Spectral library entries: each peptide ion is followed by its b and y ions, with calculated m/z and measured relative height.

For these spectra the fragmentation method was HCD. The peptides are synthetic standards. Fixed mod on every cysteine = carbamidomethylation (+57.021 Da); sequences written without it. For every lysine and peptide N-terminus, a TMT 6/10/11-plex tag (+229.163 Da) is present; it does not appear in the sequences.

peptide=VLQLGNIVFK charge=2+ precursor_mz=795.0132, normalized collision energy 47
329.239 1.00 [b1];
376.276 0.30 [y1];
442.323 0.46 [b2];
523.344 0.22 [y2];
570.381 0.36 [b3];
622.413 0.09 [y3];
683.465 0.07 [b4];
735.497 0.02 [y4];
740.487 0.09 [b5];
854.530 0.16 [b6];
906.561 0.02 [y6];
967.614 0.03 [b7];
1019.645 0.01 [y7]

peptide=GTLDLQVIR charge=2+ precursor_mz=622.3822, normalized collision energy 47
175.119 0.39 [y1];
287.192 0.07 [b1];
288.203 0.06 [y2];
387.271 0.03 [y3];
388.239 0.13 [b2];
501.323 0.11 [b3];
515.330 0.03 [y4];
616.350 1.00 [b4];
628.414 0.34 [y5];
729.434 0.19 [b5];
743.441 0.03 [y6];
856.525 0.02 [y7];
857.493 0.18 [b6];
956.561 0.01 [b7];
957.573 0.01 [y8]

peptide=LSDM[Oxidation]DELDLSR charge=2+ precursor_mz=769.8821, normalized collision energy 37
175.119 0.47 [y1];
262.151 0.12 [y2];
343.254 0.32 [b1];
375.235 1.00 [y3];
430.286 0.13 [b2];
490.262 0.07 [y4];
545.313 0.49 [b3];
603.346 0.18 [y5];
692.349 0.02 [b4];
732.389 0.44 [y6];
807.376 0.06 [b5];
847.416 0.11 [y7];
936.418 0.04 [b6];
994.451 0.02 [y8];
1164.529 0.04 [b8]

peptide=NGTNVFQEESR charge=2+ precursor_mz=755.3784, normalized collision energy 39
175.119 0.63 [y1];
262.151 1.00 [y2];
344.213 0.37 [b1];
391.194 0.25 [y3];
401.235 0.14 [b2];
502.282 0.16 [b3];
520.236 0.08 [y4];
616.325 0.61 [b4];
648.295 0.06 [y5];
715.394 0.48 [b5];
795.363 0.09 [y6];
862.462 0.17 [b6];
894.432 0.04 [y7];
990.521 0.06 [b7];
1008.474 0.04 [y8];
1119.563 0.03 [b8];
1166.544 0.05 [y10];
1335.638 0.07 [b10]

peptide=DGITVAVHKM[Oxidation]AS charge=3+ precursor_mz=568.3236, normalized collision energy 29
324.122 0.07 [y3];
345.197 0.14 [b1];
409.723 0.86 [y5^2];
459.257 0.34 [y6^2];
494.776 0.17 [y7^2];
511.795 0.50 [b8^2];
515.303 0.14 [b3];
544.310 0.09 [y8^2];
616.350 0.49 [b4];
679.887 0.05 [y11^2];
681.380 0.51 [y4];
690.424 0.21 [b9^2];
715.419 0.44 [b5];
786.456 1.00 [b6];
818.439 0.45 [y5];
885.524 0.69 [b7];
917.508 0.12 [y6];
988.545 0.05 [y7]

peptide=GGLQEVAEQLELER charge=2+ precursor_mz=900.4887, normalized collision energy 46
175.119 0.83 [y1];
287.192 0.25 [b1];
304.162 0.10 [y2];
344.213 0.52 [b2];
417.246 0.24 [y3];
457.297 0.50 [b3];
546.288 0.07 [y4];
585.356 0.55 [b4];
659.372 0.06 [y5];
714.398 1.00 [b5];
787.431 0.08 [y6];
813.467 0.28 [b6];
884.504 0.17 [b7];
916.473 0.02 [y7];
987.511 0.04 [y8];
1013.547 0.12 [b8];
1086.579 0.05 [y9];
1141.605 0.04 [b9];
1215.622 0.02 [y10]

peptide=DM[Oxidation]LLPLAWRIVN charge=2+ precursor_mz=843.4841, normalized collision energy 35
133.061 0.06 [y1];
232.129 0.07 [y2];
345.197 0.91 [b1];
492.233 0.27 [b2];
501.314 0.07 [y4];
605.317 0.35 [b3];
671.389 0.39 [y11^2];
687.394 0.12 [y5];
718.401 0.62 [b4];
727.923 0.16 [b10^2];
758.431 0.12 [y6];
777.457 0.29 [b11^2];
815.453 0.04 [b5];
871.515 0.04 [y7];
928.538 0.16 [b6];
968.568 1.00 [y8];
999.575 0.18 [b7];
1081.652 0.23 [y9];
1194.736 0.16 [y10];
1341.771 0.05 [y11]

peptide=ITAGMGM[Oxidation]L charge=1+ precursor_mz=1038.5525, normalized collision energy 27
279.137 0.03 [y2];
336.159 0.09 [y3];
343.254 0.78 [b1];
444.302 0.65 [b2];
515.339 0.89 [b3];
524.221 0.09 [y5];
572.361 0.56 [b4];
595.258 0.06 [y6];
696.305 0.33 [y7];
703.401 1.00 [b5];
760.422 0.52 [b6];
907.458 0.43 [b7]

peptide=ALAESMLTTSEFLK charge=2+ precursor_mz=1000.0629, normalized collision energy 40
301.207 1.00 [b1];
376.276 0.87 [y1];
414.291 0.72 [b2];
485.328 0.51 [b3];
489.360 0.35 [y2];
614.371 0.53 [b4];
636.428 0.32 [y3];
701.403 0.46 [b5];
765.471 0.10 [y4];
832.444 0.36 [b6];
852.503 0.17 [y5];
945.528 0.27 [b7];
953.551 0.15 [y6];
1046.575 0.12 [b8];
1054.598 0.17 [y7];
1147.623 0.04 [b9];
1167.682 0.10 [y8];
1234.655 0.02 [b10];
1298.723 0.05 [y9];
1363.698 0.06 [b11];
1385.755 0.09 [y10];
1510.766 0.04 [b12];
1514.797 0.04 [y11];
1585.834 0.04 [y12];
1623.850 0.02 [b13];
1698.919 0.02 [y13]

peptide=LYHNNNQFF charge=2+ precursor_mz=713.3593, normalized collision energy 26
166.086 0.02 [y1];
313.155 0.03 [y2];
343.254 0.04 [b1];
379.213 0.02 [b4^2];
436.235 0.05 [b5^2];
493.256 0.25 [b6^2];
506.318 0.05 [b2];
555.256 0.01 [y4];
557.286 1.00 [b7^2];
630.820 0.50 [b8^2];
643.377 0.12 [b3];
757.419 0.08 [b4];
871.462 0.08 [b5];
920.401 0.02 [y7];
985.505 0.11 [b6];
1113.564 0.04 [b7]

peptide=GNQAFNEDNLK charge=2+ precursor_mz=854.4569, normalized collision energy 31
287.192 0.08 [b1];
376.276 1.00 [y1];
401.235 0.14 [b2];
489.360 0.12 [y2];
529.293 0.22 [b3];
600.330 0.27 [b4];
603.403 0.64 [y3];
718.430 0.13 [y4];
747.399 0.16 [b5];
847.472 0.19 [y5];
861.442 0.15 [b6];
961.515 0.12 [y6];
990.484 0.09 [b7];
1105.511 0.30 [b8];
1108.584 0.14 [y7];
1179.621 0.07 [y8];
1332.638 0.07 [b10]